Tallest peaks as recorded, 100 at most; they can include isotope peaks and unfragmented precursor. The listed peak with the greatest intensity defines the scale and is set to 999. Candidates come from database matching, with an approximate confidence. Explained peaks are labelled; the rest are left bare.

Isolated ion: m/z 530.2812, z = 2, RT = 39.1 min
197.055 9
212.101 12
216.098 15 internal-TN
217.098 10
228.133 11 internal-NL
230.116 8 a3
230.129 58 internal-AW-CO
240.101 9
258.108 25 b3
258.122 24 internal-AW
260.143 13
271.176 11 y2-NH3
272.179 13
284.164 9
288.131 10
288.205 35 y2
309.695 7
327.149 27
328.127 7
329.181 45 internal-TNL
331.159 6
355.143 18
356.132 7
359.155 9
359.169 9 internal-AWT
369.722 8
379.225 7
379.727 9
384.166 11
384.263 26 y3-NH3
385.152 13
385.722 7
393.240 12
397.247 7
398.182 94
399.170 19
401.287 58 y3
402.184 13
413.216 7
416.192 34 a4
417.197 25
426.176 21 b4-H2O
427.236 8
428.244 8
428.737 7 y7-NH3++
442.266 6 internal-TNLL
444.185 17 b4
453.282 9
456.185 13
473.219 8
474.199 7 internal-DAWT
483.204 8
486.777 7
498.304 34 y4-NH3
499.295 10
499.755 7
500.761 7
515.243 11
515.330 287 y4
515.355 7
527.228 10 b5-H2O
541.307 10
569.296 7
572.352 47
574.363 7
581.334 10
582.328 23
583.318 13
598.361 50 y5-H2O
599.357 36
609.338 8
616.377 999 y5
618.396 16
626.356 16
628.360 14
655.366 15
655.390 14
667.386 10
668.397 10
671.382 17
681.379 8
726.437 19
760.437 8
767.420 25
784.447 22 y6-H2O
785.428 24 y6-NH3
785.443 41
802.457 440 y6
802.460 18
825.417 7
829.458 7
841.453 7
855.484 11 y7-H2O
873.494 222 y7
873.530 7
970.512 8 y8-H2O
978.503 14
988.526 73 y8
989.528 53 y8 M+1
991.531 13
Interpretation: ADAWTNLLR
Reliability: 99%
Modified residues: none
Molecular formula: C47H74N14O14
Calculated monoisotopic mass: 1058.5509 Da
Precursor mass error: -2.9 ppm
Backbone bonds with an ion: 7 of 8
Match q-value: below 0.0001
Protein: Methylmalonyl-CoA mutase beta subunit (CCNA_02458, A0A0H3C946)
Protein positions: 303-311
Organism: Caulobacter vibrioides
Order not fixed by the main ion series: L8-R9

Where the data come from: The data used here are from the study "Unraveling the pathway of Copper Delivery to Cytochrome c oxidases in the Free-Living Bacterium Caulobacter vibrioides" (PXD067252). Sample from Caulobacter vibrioides NA1000. The sample: strain: NA1000; material: whole cells. Protease used: trypsin. Mass spectrometer used: timsTOF Pro.